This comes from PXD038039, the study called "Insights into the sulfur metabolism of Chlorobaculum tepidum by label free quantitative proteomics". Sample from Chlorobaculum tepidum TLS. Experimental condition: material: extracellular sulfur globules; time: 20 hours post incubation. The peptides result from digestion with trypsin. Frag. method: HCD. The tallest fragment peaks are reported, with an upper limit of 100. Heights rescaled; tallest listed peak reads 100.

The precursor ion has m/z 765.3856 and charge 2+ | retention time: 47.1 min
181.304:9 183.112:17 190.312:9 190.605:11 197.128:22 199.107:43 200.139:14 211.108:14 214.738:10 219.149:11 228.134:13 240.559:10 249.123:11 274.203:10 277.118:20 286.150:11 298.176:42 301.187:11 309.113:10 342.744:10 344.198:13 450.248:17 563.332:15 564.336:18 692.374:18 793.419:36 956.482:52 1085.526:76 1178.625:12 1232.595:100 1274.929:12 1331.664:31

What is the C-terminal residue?
It is arginine (R).

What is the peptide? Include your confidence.
TPVFEYTELFQR (0.99)

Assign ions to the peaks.
197.128,internal PV
199.107,b2+
249.123,internal FE-CO
277.118,internal FE
286.150,y2-NH3+
298.176,b3+
344.198,internal PVF
450.248,y3+
563.332,y4+
692.374,y5+
793.419,y6+
956.482,y7+
1085.526,y8+
1232.595,y9+
1331.664,y10+

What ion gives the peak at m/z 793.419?
Ion: y6+. m/z: 793.419. Corresponds to the last 6 residues (TELFQR), charge 1+.

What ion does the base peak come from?
The ion y9+ accounts for m/z 1232.595: the last 9 residues (FEYTELFQR), charge 1+.